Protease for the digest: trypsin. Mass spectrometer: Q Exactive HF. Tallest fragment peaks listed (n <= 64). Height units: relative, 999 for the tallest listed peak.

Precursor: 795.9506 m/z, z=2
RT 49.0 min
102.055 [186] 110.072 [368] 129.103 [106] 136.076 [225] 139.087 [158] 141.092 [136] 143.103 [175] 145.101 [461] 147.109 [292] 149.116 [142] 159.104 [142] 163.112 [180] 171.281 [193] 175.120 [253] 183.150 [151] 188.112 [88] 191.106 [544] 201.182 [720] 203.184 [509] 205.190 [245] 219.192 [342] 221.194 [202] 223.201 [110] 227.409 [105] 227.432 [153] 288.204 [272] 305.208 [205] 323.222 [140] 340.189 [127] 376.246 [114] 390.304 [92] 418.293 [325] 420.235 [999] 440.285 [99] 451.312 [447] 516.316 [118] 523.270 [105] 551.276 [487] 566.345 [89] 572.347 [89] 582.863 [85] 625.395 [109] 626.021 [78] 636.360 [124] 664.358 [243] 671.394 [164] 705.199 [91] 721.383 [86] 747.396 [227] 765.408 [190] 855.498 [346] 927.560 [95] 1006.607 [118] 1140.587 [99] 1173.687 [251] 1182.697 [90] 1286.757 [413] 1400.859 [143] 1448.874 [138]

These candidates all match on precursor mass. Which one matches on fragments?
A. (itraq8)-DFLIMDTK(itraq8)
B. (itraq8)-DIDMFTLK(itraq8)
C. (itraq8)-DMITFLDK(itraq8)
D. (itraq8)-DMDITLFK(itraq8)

Which one? C, (itraq8)-DMITFLDK(itraq8).

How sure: very strong, 98%
Fragment assignments: [(451.312, "y1+"), (566.345, "y2+"), (927.560, "y5+"), (420.235, "b1+"), (551.276, "b2+"), (664.358, "b3+"), (765.408, "b4+"), (1140.587, "b7+"), (747.396, "b4-H2O+"), (636.360, "a3+"), (305.208, "cleaved tag")]